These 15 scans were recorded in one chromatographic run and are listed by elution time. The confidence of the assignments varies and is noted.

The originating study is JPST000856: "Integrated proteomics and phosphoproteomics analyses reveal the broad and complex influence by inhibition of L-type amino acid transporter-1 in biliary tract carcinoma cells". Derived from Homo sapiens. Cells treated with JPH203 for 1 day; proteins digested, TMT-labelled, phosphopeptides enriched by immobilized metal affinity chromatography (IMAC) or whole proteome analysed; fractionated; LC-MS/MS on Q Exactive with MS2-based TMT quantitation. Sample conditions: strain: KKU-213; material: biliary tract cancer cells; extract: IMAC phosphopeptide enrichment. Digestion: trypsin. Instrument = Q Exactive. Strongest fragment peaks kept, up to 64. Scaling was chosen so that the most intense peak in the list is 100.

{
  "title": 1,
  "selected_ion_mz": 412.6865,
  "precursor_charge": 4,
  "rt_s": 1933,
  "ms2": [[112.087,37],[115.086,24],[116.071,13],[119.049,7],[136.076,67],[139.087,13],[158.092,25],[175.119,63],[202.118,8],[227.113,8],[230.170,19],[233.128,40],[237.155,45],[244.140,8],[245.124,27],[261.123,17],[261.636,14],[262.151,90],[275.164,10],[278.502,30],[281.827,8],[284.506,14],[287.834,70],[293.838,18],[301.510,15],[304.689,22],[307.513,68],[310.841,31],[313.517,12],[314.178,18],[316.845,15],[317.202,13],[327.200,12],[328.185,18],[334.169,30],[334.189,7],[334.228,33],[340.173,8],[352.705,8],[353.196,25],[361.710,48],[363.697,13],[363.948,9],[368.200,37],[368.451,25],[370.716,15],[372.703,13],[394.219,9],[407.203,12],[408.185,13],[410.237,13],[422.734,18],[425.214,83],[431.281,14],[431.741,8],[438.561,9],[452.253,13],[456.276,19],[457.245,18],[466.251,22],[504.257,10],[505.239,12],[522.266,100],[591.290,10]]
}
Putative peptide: [TMT6plex]-SRYS[Phospho]RS[Phospho]PYSR - medium, 75%; [TMT6plex]-SRY[Phospho]SRS[Phospho]PYSR - very low, 20%
Ion assignments, taking the likeliest candidate:
112.087  immonium R-NH3
136.076  immonium Y
158.092  y1-NH3
175.119  y1
230.170  whole tag
233.128  int. PY-CO
237.155  b2++
244.140  y2-H2O
245.124  y2-NH3
261.123  int. PY
261.636  y4++
262.151  y2
317.202  b1
353.196  b4-H3PO4++
407.203  y3-H2O
408.185  precursor-H2O++++
425.214  y3
456.276  b2-NH3
504.257  y4-H2O
505.239  y4-NH3
522.266  y4
591.290  y5-H3PO4

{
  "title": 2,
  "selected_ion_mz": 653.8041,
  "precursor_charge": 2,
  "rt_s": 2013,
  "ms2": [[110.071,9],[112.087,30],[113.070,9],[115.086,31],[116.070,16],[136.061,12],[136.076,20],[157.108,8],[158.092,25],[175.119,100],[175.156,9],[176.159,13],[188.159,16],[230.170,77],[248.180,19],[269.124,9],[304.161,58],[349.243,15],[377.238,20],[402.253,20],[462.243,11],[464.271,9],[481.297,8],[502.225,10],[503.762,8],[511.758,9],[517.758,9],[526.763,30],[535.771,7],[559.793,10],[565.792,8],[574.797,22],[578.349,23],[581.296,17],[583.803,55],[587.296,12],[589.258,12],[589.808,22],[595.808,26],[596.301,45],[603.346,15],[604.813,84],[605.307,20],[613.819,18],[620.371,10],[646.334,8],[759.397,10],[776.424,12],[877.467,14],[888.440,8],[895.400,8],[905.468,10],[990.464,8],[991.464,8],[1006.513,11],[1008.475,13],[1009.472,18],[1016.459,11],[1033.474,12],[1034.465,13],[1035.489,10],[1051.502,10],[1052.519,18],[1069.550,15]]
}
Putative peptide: [TMT6plex]-FSRSS[Phospho]EER - low, 55%; [TMT6plex]-FSRS[Phospho]SEER - low, 40%
Ion assignments, taking the likeliest candidate:
112.087  immonium R-NH3
157.108  y1-H2O
158.092  y1-NH3
175.119  y1
230.170  whole tag
304.161  y2
349.243  a1
377.238  b1
464.271  b2
502.225  b6++
517.758  b7-H3PO4++
589.258  y5-H3PO4
603.346  b3-NH3
604.813  precursor-H3PO4++
620.371  b3
776.424  b5-H3PO4
905.468  b6-H3PO4

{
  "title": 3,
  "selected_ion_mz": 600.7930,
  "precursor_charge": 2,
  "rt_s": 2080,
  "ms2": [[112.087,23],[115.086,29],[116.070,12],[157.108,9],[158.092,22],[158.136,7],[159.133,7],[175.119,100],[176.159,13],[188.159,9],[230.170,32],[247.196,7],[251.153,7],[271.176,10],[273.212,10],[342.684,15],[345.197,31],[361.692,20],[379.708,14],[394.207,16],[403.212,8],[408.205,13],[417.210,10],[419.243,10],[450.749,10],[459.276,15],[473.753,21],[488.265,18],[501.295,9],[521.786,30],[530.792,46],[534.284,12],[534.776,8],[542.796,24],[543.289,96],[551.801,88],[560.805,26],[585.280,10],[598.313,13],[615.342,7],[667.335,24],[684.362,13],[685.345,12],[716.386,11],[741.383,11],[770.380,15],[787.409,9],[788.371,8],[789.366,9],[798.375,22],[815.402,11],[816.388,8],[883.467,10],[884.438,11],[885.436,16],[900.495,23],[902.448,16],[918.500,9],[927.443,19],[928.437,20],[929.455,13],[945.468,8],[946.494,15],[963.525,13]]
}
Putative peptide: [TMT6plex]-DRNS[Phospho]MLR - high, 99%
Molecular formula: C42[13C]4H83N15[15N]O17PS; Precursor error: +2.5 ppm
Ion assignments:
112.087  immonium R-NH3
157.108  y1-H2O
158.092  y1-NH3
175.119  y1
230.170  whole tag
271.176  y2-NH3
342.684  b4-H3PO4++
345.197  b1
379.708  y6-H3PO4++
408.205  b5-H3PO4++
419.243  y3
488.265  y4-H3PO4
501.295  b2
551.801  precursor-H3PO4++
598.313  b3-NH3
615.342  b3
684.362  b4-H3PO4
815.402  b5-H3PO4

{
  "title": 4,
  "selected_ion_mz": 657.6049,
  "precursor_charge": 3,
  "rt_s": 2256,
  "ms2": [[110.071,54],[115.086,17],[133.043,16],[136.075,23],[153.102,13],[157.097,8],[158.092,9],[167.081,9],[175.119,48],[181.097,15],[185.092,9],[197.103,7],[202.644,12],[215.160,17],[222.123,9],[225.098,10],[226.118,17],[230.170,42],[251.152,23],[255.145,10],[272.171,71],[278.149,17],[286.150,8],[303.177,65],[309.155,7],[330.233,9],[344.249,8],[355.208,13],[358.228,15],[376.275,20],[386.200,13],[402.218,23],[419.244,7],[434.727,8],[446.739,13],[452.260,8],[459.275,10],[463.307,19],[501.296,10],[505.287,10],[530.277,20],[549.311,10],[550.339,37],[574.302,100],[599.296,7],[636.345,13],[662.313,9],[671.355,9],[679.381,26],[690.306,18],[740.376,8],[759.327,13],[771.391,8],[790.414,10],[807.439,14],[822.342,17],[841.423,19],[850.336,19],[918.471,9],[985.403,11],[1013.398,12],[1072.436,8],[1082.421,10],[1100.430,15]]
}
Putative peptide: [TMT6plex]-GDQC[Carbamidomethyl]C[Carbamidomethyl]YSHSPPT[Phospho]PR - fairly high, 90%; [TMT6plex]-GDQC[Carbamidomethyl]C[Carbamidomethyl]YSHS[Phospho]PPTPR - very low, 5%
Molecular formula: C75[13C]4H121N23[15N]O29PS2; Precursor error: -4.4 ppm
Ion assignments, taking the likeliest candidate:
110.071  immonium H
133.043  immonium C(cam)
136.075  immonium Y
158.092  y1-NH3
175.119  y1
230.170  whole tag
255.145  y2-NH3
272.171  y2
355.208  y3-H3PO4
402.218  b2
452.260  y4-H3PO4
530.277  b3
549.311  y5-H3PO4
636.345  y6-H3PO4
662.313  a4
690.306  b4
822.342  a5
850.336  b5
985.403  a6
1013.398  b6
1072.436  a7
1082.421  b7-H2O
1100.430  b7

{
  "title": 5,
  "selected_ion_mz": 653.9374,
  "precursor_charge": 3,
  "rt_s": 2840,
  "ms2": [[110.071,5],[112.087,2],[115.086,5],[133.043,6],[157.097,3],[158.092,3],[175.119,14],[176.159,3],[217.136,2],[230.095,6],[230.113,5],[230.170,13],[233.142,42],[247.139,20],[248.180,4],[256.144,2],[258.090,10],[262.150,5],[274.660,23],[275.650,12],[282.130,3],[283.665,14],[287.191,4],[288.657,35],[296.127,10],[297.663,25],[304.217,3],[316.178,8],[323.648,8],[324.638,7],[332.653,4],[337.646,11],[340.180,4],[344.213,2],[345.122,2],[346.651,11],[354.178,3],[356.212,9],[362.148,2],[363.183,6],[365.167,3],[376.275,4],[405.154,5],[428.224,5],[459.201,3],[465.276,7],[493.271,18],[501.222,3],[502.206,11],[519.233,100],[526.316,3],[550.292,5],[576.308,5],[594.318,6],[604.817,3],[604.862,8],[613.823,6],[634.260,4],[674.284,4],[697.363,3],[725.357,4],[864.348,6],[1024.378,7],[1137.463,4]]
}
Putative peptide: [TMT6plex]-GS[Phospho]HTMLC[Carbamidomethyl]TEDPC[Carbamidomethyl]SR - high, 99%
Molecular formula: C71[13C]4H124N22[15N]O30PS3; Precursor error: +0.8 ppm
Ion assignments:
110.071  immonium H
112.087  immonium R-NH3
133.043  immonium C(cam)
158.092  y1-NH3
175.119  y1
230.095  int. PC[Carbamidomethyl]-CO
230.170  whole tag
247.139  b3-H3PO4++
258.090  int. PC[Carbamidomethyl]
262.150  y2
287.191  b1
296.127  b3++
297.663  b4-H3PO4++
337.646  b4-H2O++
345.122  int. PC[Carbamidomethyl]S
346.651  b4++
356.212  b2-H3PO4
363.183  b5-H3PO4++
405.154  y3-NH3
493.271  b3-H3PO4
501.222  y4-H2O
502.206  y4-NH3
519.233  y4
594.318  b4-H3PO4
634.260  y5
674.284  b4-H2O
725.357  b5-H3PO4
864.348  y7
1024.378  y8
1137.463  y9

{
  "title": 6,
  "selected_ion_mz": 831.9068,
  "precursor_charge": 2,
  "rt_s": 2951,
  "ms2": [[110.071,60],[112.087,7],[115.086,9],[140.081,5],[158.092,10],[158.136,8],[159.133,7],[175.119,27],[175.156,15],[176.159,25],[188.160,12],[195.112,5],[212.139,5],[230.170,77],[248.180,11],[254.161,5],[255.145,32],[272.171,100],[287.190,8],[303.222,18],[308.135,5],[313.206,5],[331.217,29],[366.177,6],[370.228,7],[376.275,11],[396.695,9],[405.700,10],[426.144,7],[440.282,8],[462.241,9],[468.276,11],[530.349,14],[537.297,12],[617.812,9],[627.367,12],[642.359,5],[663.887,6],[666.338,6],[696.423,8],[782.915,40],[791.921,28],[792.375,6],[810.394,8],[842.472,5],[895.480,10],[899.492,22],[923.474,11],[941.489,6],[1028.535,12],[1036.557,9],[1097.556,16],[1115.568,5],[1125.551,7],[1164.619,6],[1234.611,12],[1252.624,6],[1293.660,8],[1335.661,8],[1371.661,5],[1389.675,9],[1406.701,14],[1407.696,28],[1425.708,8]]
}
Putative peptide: [TMT6plex]-THS[Phospho]EGSLLQEPR - high, 99%
Molecular formula: C64[13C]4H113N19[15N]O26P; Precursor error: +0.8 ppm
Ion assignments:
110.071  immonium H
112.087  immonium R-NH3
158.092  y1-NH3
175.119  y1
230.170  whole tag
254.161  y2-H2O
255.145  y2-NH3
272.171  y2
303.222  a1
331.217  b1
405.700  b6-H3PO4++
440.282  a2
462.241  b7-H3PO4++
468.276  b2
537.297  b3-H3PO4
617.812  y11-H3PO4++
642.359  y5
666.338  b4-H3PO4
782.915  precursor-H3PO4++
810.394  b6-H3PO4
842.472  y7
899.492  y8
923.474  b7-H3PO4
1028.535  y9
1036.557  b8-H3PO4
1097.556  y10-H3PO4
1164.619  b9-H3PO4
1234.611  y11-H3PO4
1293.660  b10-H3PO4

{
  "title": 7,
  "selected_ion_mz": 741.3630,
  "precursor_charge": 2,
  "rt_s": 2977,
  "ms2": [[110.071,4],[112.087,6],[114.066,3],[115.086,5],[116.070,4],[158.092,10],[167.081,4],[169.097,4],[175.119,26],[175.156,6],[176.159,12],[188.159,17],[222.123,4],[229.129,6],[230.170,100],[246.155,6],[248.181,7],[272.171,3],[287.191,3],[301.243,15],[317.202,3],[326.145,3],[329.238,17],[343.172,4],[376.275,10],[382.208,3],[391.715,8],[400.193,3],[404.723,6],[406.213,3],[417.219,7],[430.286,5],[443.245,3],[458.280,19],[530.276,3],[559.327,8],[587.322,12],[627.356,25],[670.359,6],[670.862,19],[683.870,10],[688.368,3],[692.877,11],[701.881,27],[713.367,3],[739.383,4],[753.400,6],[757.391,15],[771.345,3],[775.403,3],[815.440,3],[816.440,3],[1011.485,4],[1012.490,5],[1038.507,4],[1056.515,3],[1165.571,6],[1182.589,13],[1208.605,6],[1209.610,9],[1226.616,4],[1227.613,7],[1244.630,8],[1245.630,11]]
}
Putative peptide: [TMT6plex]-VEETS[Phospho]PLGNAR - high, 98%
Molecular formula: C56[13C]4H102N16[15N]O24P; Precursor error: -0.8 ppm
Ion assignments:
112.087  immonium R-NH3
158.092  y1-NH3
175.119  y1
229.129  y2-NH3
230.170  whole tag
246.155  y2
301.243  a1
329.238  b1
343.172  y3-NH3
382.208  int. PLGN
400.193  y4-NH3
417.219  y4
430.286  a2
458.280  b2
559.327  a3
587.322  b3
627.356  y6
670.359  b4-H2O
688.368  b4
757.391  b5-H3PO4

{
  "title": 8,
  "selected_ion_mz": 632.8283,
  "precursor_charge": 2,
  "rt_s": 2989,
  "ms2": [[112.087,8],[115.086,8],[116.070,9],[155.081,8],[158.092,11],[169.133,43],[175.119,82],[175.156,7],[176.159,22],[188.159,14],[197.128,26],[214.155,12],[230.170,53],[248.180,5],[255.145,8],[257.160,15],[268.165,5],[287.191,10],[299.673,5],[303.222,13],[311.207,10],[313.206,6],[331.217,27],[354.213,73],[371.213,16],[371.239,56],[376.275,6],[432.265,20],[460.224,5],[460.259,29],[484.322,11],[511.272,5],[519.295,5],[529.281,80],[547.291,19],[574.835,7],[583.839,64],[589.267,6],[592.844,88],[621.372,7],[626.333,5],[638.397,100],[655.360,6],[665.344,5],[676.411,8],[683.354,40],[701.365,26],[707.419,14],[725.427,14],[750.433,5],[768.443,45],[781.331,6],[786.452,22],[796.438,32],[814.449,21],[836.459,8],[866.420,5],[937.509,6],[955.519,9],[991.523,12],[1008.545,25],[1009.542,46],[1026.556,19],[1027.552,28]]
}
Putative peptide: [TMT6plex]-TES[Phospho]PGIPVR - high, 99%
Molecular formula: C49[13C]4H91N13[15N]O19P; Precursor error: -0.5 ppm
Ion assignments:
112.087  immonium R-NH3
155.081  int. PG
158.092  y1-NH3
169.133  int. PV-CO
175.119  y1
197.128  int. PV
230.170  whole tag
257.160  y2-NH3
268.165  int. PGI
303.222  a1
331.217  b1
354.213  y3-NH3
371.239  y3
432.265  a2
460.259  b2
484.322  y4
529.281  b3-H3PO4
583.839  precursor-H3PO4++
621.372  y6-NH3
626.333  b4-H3PO4
638.397  y6
683.354  b5-H3PO4
707.419  y7-H3PO4
781.331  b5
796.438  b6-H3PO4
836.459  y8-H3PO4

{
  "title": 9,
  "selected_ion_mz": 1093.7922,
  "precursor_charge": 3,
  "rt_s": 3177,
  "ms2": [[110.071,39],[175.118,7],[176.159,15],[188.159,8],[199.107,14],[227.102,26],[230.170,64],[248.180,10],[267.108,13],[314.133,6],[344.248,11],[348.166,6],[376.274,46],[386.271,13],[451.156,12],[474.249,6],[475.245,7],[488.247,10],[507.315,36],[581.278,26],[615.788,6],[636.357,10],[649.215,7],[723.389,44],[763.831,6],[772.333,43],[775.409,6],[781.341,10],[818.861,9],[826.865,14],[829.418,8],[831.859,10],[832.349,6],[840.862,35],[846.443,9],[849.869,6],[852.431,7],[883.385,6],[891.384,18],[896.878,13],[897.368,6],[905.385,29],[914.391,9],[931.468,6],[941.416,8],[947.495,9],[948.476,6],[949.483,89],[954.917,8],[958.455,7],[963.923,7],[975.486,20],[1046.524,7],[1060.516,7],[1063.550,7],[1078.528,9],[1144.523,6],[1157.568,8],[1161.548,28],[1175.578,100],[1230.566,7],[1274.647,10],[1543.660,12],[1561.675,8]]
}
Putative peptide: [TMT6plex]-RC[Carbamidomethyl]QTAEADS[Phospho]ES[Phospho]DHEVPEPESEMK[TMT6plex] - high, 99%
Molecular formula: C121[13C]8H207N33[15N]2O56P2S2; Precursor error: -0.1 ppm
Ion assignments:
110.071  immonium H
199.107  int. PE-CO
227.102  int. PE
230.170  whole tag
267.108  int. HE
314.133  int. PES
376.274  y1
386.271  b1
475.245  y6++
488.247  b6++
507.315  y2
581.278  b8++
615.788  b9-H3PO4++
636.357  y3
723.389  y4
775.409  b4
829.418  b5-NH3
846.443  b5
852.431  y5
931.468  y6-H2O
947.495  a6
949.483  y6
958.455  b6-NH3
975.486  b6
1046.524  b7
1060.516  y7-H2O
1078.528  y7
1144.523  b8-NH3
1157.568  y8-H2O
1161.548  b8
1175.578  y8
1230.566  b9-H3PO4
1274.647  y9

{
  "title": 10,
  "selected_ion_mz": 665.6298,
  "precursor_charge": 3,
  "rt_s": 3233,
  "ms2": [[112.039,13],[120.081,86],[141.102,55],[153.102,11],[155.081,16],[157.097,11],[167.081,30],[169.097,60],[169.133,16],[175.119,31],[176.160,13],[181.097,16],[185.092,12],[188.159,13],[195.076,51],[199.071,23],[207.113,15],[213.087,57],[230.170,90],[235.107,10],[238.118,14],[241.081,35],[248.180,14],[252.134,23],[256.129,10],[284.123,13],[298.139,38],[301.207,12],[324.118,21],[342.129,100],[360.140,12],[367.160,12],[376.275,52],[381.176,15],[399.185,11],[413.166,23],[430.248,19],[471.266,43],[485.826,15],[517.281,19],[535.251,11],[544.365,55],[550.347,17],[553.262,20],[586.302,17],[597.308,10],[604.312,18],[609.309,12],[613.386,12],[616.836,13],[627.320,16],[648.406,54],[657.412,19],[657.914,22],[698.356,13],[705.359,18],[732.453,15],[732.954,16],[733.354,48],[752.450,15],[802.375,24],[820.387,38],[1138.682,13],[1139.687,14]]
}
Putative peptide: [TMT6plex]-AESSESFTMASS[Phospho]PAQR - medium, 80%; [TMT6plex]-AESSESFTMAS[Phospho]SPAQR - very low, 20%
Ion assignments, taking the likeliest candidate:
120.081  immonium F
175.119  y1
230.170  whole tag
301.207  b1
430.248  b2
471.266  y4
517.281  b3
586.302  b4-H2O
604.312  b4
627.320  y6-H3PO4
698.356  y7-H3PO4
705.359  a5
733.354  b5
802.375  b6-H2O
820.387  b6

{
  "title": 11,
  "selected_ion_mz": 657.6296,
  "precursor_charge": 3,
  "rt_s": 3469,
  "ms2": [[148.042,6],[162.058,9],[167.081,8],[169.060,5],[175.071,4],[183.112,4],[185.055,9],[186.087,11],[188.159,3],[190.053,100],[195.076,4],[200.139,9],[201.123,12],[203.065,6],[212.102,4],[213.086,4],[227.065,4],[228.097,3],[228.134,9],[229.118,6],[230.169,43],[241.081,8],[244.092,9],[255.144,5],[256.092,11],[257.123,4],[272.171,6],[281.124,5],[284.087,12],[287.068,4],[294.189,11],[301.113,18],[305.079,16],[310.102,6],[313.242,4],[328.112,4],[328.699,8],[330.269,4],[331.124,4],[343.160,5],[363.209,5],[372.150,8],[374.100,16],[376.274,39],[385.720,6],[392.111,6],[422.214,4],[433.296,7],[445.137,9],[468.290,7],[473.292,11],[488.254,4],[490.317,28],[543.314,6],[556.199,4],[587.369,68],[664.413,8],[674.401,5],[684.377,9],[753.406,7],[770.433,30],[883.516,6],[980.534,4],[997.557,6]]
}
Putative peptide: [Acetyl]-M[Oxidation]DSAGQDINLNS[Phospho]PNK[TMT6plex] - high, 99%
Molecular formula: C74[13C]4H129N21[15N]O33PS; Precursor error: +0.7 ppm
Ion assignments:
162.058  a1
175.071  int. DS-CO
185.055  int. DS-H2O
186.087  int. GQ
190.053  b1
200.139  int. IN-CO
201.123  int. DI-CO
203.065  int. DS
212.102  int. PN
228.134  int. IN
229.118  int. DI
230.169  whole tag
241.081  b2-CH4SO
244.092  int. QD
257.123  int. AGQ
287.068  b2-H2O
294.189  y3++
301.113  int. GQD
305.079  b2
328.112  b3-CH4SO
328.699  y4-H3PO4++
331.124  int. DSAG
343.160  int. DIN
372.150  int. AGQD
374.100  b3-H2O
376.274  y1
385.720  y5-H3PO4++
392.111  b3
445.137  b4-H2O
473.292  y2-NH3
490.317  y2
587.369  y3
770.433  y5-H3PO4
883.516  y6-H3PO4
997.557  y7-H3PO4

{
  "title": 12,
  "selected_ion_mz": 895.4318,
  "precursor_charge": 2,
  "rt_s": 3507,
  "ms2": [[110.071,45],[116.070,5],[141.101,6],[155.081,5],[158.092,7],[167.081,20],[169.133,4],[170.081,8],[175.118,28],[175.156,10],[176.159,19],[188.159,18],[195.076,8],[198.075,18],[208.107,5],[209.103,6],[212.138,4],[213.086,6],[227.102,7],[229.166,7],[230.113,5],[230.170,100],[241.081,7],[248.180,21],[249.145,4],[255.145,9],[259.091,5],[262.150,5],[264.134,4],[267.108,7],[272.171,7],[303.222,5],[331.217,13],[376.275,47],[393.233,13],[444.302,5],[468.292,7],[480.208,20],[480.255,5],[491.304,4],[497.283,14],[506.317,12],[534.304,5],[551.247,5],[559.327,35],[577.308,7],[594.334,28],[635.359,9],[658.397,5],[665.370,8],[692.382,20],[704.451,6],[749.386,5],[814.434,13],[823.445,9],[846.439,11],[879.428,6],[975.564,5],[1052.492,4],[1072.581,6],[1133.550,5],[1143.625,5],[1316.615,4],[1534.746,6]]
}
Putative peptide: [TMT6plex]-TLDVS[Phospho]TDEEDK[TMT6plex] - medium, 65%; [TMT6plex]-TLDVST[Phospho]DEEDK[TMT6plex] - very low, 35%
Ion assignments, taking the likeliest candidate:
230.170  whole tag
303.222  a1
331.217  b1
376.275  y1
444.302  b2
491.304  y2
559.327  b3
658.397  b4
749.386  y4
846.439  precursor-H3PO4++
1133.550  y8-H3PO4

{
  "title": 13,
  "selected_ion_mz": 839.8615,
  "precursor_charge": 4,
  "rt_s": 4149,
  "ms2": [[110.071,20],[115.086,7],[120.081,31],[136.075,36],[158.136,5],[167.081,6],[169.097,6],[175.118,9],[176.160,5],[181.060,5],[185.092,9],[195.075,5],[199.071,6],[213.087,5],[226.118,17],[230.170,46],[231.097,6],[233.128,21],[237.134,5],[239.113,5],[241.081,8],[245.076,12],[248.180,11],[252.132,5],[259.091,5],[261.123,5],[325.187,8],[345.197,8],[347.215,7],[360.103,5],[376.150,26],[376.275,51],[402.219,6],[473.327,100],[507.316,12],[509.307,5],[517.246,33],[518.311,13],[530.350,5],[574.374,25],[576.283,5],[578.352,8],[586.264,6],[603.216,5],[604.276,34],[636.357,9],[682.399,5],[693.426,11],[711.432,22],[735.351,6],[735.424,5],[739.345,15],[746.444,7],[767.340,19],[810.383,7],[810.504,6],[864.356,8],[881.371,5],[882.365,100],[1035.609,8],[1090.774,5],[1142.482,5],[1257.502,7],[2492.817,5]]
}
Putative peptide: [TMT6plex]-DGDSYDPYDFS[Phospho]DTEEEM[Oxidation]PQVHTPK[TMT6plex] - low, 60%; [TMT6plex]-DGDSYDPYDFSDT[Phospho]EEEM[Oxidation]PQVHTPK[TMT6plex] - very low, 35%
Ion assignments, taking the likeliest candidate:
110.071  immonium H
120.081  immonium F
136.075  immonium Y
185.092  int. DP-CO
213.087  int. DP
226.118  int. PQ
230.170  whole tag
231.097  int. TE
233.128  int. PY-CO
237.134  int. VH
239.113  int. HT
241.081  int. EE-H2O
259.091  int. EE
261.123  int. PY
325.187  int. PQV
345.197  b1
347.215  y4-H2O++
376.150  int. YDP
376.275  y1
402.219  b2
473.327  y2
509.307  y7-H2O++
517.246  b3
518.311  y7++
574.374  y3
576.283  a4
586.264  b4-H2O
604.276  b4
693.426  y4-H2O
711.432  y4
739.345  a5
767.340  b5
810.504  y5
864.356  b6-H2O
882.365  b6
1035.609  y7
1142.482  b8
1257.502  b9

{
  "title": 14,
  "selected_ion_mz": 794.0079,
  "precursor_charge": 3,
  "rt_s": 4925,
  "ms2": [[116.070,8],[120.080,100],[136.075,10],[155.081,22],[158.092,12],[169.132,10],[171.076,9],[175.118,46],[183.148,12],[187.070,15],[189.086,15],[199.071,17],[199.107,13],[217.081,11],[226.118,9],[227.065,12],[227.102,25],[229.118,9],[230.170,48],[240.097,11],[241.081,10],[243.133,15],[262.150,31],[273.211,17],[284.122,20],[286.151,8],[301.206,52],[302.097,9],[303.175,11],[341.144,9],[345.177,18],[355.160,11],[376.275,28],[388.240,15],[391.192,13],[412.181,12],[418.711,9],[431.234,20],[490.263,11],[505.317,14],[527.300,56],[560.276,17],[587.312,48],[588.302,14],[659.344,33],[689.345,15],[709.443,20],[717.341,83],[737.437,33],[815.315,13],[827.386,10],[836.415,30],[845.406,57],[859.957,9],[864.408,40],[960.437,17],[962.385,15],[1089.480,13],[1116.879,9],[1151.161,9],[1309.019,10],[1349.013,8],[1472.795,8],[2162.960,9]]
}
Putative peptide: [TMT6plex]-ASMS[Phospho]EFLESEDGEVEQQR - fairly high, 90%
Molecular formula: C92[13C]4H152N24[15N]O41PS; Precursor error: -5.1 ppm
Ion assignments:
120.080  immonium F
158.092  y1-NH3
175.118  y1
187.070  int. GE
189.086  int. ES-CO
199.071  int. ES-H2O
217.081  int. ES
229.118  int. EV
230.170  whole tag
243.133  int. LE
273.211  a1
286.151  y2-NH3
301.206  b1
302.097  int. EDG
303.175  y2
388.240  b2
431.234  y3
560.276  y4
588.302  b4-H3PO4
659.344  y5
717.341  b5-H3PO4
815.315  b5
827.386  y7-H2O
845.406  y7
864.408  b6-H3PO4
960.437  y8
962.385  b6
1089.480  y9

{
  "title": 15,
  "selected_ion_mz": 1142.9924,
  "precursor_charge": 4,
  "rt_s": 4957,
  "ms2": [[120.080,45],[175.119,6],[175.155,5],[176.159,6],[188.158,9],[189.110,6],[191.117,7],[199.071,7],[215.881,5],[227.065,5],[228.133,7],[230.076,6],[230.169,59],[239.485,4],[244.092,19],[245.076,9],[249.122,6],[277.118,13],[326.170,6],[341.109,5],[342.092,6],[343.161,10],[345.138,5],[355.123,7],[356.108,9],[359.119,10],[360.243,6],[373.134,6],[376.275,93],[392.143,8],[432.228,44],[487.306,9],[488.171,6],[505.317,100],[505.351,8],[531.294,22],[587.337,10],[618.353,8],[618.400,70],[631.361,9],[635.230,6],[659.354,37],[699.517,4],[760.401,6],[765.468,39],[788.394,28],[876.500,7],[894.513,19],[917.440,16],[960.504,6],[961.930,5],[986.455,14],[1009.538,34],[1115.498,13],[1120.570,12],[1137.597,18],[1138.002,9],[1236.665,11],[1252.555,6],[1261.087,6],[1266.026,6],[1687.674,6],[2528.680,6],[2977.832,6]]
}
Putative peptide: [TMT6plex]-SDVQEES[Phospho]EGSDTDDNK[TMT6plex]DS[Phospho]AAFEDNEVQDEFLEK[TMT6plex] - very low, 35%; [TMT6plex]-SDVQEES[Phospho]EGS[Phospho]DTDDNK[TMT6plex]DSAAFEDNEVQDEFLEK[TMT6plex] - very low, 30%; [TMT6plex]-SDVQEES[Phospho]EGSDT[Phospho]DDNK[TMT6plex]DSAAFEDNEVQDEFLEK[TMT6plex] - very low, 20%; [TMT6plex]-SDVQEESEGS[Phospho]DTDDNK[TMT6plex]DS[Phospho]AAFEDNEVQDEFLEK[TMT6plex] - very low, 10%
Ion assignments, taking the likeliest candidate:
120.080  immonium F
227.065  int. ED-H2O
228.133  int. VQ
230.076  int. DN
230.169  whole tag
244.092  int. NE
245.076  int. ED
249.122  int. FE-CO
277.118  int. FE
341.109  int. EDN-H2O
343.161  int. DVQ
355.123  int. QDE-H2O
359.119  int. EDN
373.134  int. QDE
376.275  y1
392.143  int. FED
432.228  b2
487.306  y2-H2O
505.317  y2
531.294  b3
587.337  int. DNK[TMT6plex]
618.400  y3
631.361  a4
659.354  b4
760.401  a5
765.468  y4
788.394  b5
876.500  y5-H2O
894.513  y5
917.440  b6
986.455  b7-H3PO4
1009.538  y6
1115.498  b8-H3PO4
1120.570  y7-NH3
1137.597  y7
1236.665  y8